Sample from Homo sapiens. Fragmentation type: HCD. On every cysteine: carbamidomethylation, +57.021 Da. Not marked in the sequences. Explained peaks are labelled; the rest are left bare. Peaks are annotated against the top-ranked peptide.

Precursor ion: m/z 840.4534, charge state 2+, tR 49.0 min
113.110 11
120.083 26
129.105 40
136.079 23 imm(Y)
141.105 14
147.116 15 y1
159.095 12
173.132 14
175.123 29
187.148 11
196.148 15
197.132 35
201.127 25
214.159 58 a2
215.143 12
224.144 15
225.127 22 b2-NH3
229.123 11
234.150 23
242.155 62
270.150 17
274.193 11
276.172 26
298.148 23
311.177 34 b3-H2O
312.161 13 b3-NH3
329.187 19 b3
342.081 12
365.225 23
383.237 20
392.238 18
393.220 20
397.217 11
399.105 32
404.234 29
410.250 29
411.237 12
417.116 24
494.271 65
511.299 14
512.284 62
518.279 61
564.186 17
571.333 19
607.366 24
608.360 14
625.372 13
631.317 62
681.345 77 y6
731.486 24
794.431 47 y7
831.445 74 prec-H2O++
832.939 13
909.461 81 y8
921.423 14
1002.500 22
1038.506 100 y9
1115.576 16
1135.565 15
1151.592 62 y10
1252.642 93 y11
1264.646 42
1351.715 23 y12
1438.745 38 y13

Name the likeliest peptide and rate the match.
1) QLSVTLEDLYNGVTK (98%)

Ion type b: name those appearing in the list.
b3.